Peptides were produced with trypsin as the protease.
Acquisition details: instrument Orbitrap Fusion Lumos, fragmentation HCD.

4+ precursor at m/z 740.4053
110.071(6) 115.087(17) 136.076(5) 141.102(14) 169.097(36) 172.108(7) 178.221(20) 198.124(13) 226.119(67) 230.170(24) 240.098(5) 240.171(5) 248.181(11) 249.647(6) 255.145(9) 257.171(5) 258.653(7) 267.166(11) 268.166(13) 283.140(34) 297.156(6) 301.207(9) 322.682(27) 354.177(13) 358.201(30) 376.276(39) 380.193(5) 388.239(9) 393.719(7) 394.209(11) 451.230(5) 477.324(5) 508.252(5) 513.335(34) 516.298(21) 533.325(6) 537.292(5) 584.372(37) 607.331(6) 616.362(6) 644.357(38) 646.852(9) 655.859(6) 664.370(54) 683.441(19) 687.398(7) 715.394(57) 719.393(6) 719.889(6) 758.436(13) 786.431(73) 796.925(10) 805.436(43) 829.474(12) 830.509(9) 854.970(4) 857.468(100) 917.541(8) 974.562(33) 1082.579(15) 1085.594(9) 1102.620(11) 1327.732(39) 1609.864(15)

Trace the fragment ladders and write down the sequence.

Since the precursor at m/z 740.4053 has charge 4+, its neutral mass is 2957.592 Da.

In the y series, reading runs from the C-terminus and begins at water plus a proton (19.018):
y1 376.276: +357.258 = K(+229.16)
y2 513.335: +137.059 = H
y3 584.372: +71.037 = A
y4 683.441: +99.069 = V
y5 830.509: +147.068 = F
y6 917.541: +87.032 = S
y7 974.562: +57.021 = G
y8 1102.620: +128.058 = Q
y10 1327.732: +225.112 = a gap (could be P + Q, in either order)
y? 1609.864: +282.132 = residues left unassigned
Step from the final y ion to the whole peptide (MH+): 1348.74 = residues left unassigned

From the N-terminus, the b series, with one proton (1.007) as its origin:
b1 301.207: +300.200 = A with the terminal +229.16
b2 388.239: +87.032 = S
b3 516.298: +128.059 = Q
b4 644.357: +128.059 = Q
b5 715.394: +71.037 = A
b6 786.431: +71.037 = A
b7 857.468: +71.037 = A
b9 1082.579: +225.111 = a gap (could be P + Q, in either order)

Joining the ladders at b 1082.579 and y 1609.864: 267.16 = residues left unassigned

These steps get as far as (tmt)-ASQQAAA[225.111][267.16][282.132][225.112]QGSFVAHK(tmt), leaving the gaps open.

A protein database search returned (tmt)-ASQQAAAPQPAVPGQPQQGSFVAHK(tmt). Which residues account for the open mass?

- PQ: calculated 225.111, observed 225.111
- PAV: calculated 267.158, observed 267.16
- PGQ: calculated 282.133, observed 282.132
- PQ: calculated 225.111, observed 225.112
The peptide's calculated mass is 2957.588 Da.

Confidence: near certain, 99%
Peak identities: 376.276 is y1 +K(tmt) | 513.335 is y2 +H | 257.171 is y2 2+ | 584.372 is y3 +A | 683.441 is y4 +V | 830.509 is y5 +F | 917.541 is y6 +S | 974.562 is y7 +G | 1102.620 is y8 +Q | 1327.732 is y10 +PQ | 664.370 is y10 2+ | 1609.864 is y13 +PGQ | 805.436 is y13 2+ | 537.292 is y13 3+ | 854.970 is y14 2+ +V | 301.207 is b1 +(tmt)-A | 388.239 is b2 +S | 516.298 is b3 +Q | 644.357 is b4 +Q | 715.394 is b5 +A | 786.431 is b6 +A | 857.468 is b7 +A | 1082.579 is b9 +PQ | 1085.594 is y8-NH3 | 607.331 is y9-NH3 2+ | 655.859 is y10-NH3 2+ | 719.393 is y11-H2O 2+ | 719.889 is y11-NH3 2+ | 796.925 is y13-NH3 2+ | 616.362 is a4 | 687.398 is a5 | 758.436 is a6 | 829.474 is a7 | 141.102 is internal-AP-CO | 169.097 is internal-AP | 198.124 is internal-PQ-CO | 226.119 is internal-PQ | 268.166 is internal-PAV | 283.140 is internal-PGQ | 297.156 is internal-APQ | 354.177 is internal-QPQ | 380.193 is internal-PGQP | 394.209 is internal-APQP | 508.252 is internal-PGQPQ | 110.071 is immonium H | 230.170 is whole tag